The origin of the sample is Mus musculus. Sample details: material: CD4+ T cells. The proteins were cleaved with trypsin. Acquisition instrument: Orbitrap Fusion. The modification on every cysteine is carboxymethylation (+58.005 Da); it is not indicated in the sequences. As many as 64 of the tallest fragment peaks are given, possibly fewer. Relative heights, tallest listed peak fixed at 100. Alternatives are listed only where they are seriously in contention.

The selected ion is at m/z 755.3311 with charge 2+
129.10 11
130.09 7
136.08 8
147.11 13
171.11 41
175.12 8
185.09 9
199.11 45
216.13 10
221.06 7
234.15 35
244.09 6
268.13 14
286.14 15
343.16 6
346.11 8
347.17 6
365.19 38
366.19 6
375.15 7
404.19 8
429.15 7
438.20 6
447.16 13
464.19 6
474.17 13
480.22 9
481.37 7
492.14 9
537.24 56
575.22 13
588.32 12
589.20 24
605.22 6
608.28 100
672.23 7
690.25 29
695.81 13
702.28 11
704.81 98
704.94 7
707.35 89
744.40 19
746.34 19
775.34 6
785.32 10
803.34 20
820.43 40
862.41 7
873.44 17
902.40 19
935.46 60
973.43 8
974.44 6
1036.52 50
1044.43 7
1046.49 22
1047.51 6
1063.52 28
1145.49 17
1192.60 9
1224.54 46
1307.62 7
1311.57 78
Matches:
1. TPSCQDIVAGDMSK [0.99]
Elemental formula: C60H100N16O25S2
Mass error: -0.7 ppm
Explained intensity: 82%
Backbone bonds with an ion: 13 of 13
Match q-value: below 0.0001
Precursor neutral mass: 1508.648 Da
Ion assignments:
129.10 11 y1-H2O
130.09 7 y1-NH3
136.08 8 ?
147.11 13 y1
171.11 41 a2
175.12 8 ?
185.09 9 PS internal
199.11 45 b2
216.13 10 y2-H2O
221.06 7 ?
234.15 35 y2
244.09 6 QD internal
268.13 14 b3-H2O
286.14 15 b3
343.16 6 VAGD internal
346.11 8 PSC internal
347.17 6 ?
365.19 38 y3
366.19 6 ?
375.15 7 ?
404.19 8 ?
429.15 7 b4-H2O
438.20 6 ?
447.16 13 b4
464.19 6 ?
474.17 13 ?
480.22 9 y4
481.37 7 ?
492.14 9 SCQD internal
537.24 56 y5
575.22 13 b5
588.32 12 ?
589.20 24 PSCQD internal
605.22 6 ?
608.28 100 y6
672.23 7 b6-H2O
690.25 29 b6
695.81 13 y13-H2O++
702.28 11 PSCQDI internal
704.81 98 y13++
704.94 7 ?
707.35 89 y7
744.40 19 ?
746.34 19 precursor-H2O++
775.34 6 a7
785.32 10 b7-H2O
803.34 20 b7
820.43 40 y8
862.41 7 ?
873.44 17 ?
902.40 19 b8
935.46 60 y9
973.43 8 ?
974.44 6 ?
1036.52 50 ?
1044.43 7 ?
1046.49 22 y10-NH3
1047.51 6 ?
1063.52 28 y10
1145.49 17 b11
1192.60 9 ?
1224.54 46 y11
1307.62 7 ?
1311.57 78 y12
Probable second peptide in the scan: TTDGVYEGVAIGGDR/2 at m/z 755.36, with 175.12 is y1; 347.17 is y3; 375.15 is b4; 404.19 is y4; 588.32 is y6; 744.40 is y8; 1036.52 is y10; 1192.60 is y12